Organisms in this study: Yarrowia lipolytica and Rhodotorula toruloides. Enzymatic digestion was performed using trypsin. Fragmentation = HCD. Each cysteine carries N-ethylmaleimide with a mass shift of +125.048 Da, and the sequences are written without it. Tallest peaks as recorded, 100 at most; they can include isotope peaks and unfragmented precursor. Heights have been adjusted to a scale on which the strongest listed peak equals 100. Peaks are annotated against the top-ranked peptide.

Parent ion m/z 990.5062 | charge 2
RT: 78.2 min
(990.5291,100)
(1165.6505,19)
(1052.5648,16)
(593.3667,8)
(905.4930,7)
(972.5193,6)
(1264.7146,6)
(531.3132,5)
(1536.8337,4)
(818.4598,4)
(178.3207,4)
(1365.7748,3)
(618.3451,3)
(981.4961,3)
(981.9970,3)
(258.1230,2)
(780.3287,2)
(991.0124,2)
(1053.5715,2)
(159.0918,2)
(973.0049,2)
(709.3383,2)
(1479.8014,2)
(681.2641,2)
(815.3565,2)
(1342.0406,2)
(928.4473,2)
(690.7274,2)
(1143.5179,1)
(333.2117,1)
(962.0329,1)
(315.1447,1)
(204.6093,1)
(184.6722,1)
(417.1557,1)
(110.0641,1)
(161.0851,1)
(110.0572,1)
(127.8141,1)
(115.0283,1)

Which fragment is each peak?
333.2117 [y3 +SVK], 531.3132 [y5 +PT], 618.3451 [y6 +S], 818.4598 [y8 +SL], 905.4930 [y9 +S], 1052.5648 [y10 +F], 1165.6505 [y11 +I], 1264.7146 [y12 +V], 1365.7748 [y13 +T], 1479.8014 [y14 +N], 1536.8337 [y15 +G], 258.1230 [b2 +WA], 315.1447 [b3 +G], 928.4473 [b9], 981.4961 [p-H2O^2], 159.0918 [W immonium], 981.9970 [p-H2O^2 isotope], 1053.5715 [y10 isotope]

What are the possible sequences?
WAGEGNTVIFSSLSPTSVK
Reliability: near certain
Alternatives: -

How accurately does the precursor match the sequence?
By calculation the m/z is 990.5073, which means an error of -1.1 ppm.

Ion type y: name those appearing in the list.
y3, y5, y6, y8, y9, y10, y11, y12, y13, y14 and y15.

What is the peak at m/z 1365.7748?
Assignment for m/z 1365.7748: y13, i.e. the last 13 residues (TVIFSSLSPTSVK), charge 1+.